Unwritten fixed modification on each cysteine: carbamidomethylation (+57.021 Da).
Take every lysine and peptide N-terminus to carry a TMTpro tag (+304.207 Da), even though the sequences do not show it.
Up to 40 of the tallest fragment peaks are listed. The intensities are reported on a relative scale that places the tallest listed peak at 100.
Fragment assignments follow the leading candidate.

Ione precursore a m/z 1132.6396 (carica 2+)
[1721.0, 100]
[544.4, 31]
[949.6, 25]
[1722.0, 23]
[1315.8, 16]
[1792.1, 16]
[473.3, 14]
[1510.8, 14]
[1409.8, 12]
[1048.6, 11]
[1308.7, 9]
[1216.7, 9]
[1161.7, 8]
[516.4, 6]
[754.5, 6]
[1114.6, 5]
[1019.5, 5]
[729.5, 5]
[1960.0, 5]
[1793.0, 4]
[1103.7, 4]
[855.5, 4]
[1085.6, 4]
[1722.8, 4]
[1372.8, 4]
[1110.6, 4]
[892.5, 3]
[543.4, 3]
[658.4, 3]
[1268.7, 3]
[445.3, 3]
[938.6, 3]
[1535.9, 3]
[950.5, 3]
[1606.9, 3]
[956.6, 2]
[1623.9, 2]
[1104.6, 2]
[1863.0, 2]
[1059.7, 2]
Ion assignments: 658.4 y7, 729.5 y8, 892.5 y9, 949.6 y10, 1048.6 y11, 1161.7 y12, 1308.7 y13, 1409.8 y14, 1510.8 y15, 1623.9 y16, 1721.0 y17, 1792.1 y18, 1863.0 y19, 473.3 b2, 544.4 b3, 754.5 b5, 855.5 b6, 956.6 b7, 1103.7 b8, 1216.7 b9, 1315.8 b10, 1372.8 b11, 1535.9 b12, 938.6 b7-18, 1085.6 b8-18, 445.3 a2, 950.5 y10 iso1, 1104.6 b8 iso1, 1722.0 y17 iso1, 1793.0 y18 iso1
Peptide candidates: {"PAAPLTTFLVGYAAAQAAAR": "99%"}
Precursor error: -0.1 ppm
Matched intensity: 90%
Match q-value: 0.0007
Precursor neutral mass: 2263.265 Da
Residues whose order the peaks leave open: A14-R20

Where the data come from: In terms of species, the sample is from Streptomyces formicae. Conditions of this sample: material: whole-cell biomass; medium: SFM agar; time: 5 days growth. Proteolytic enzyme: trypsin. Spectra were acquired by CID fragmentation; the instrument was Orbitrap Eclipse. Expect fragment mass errors of up to 0.5 m/z.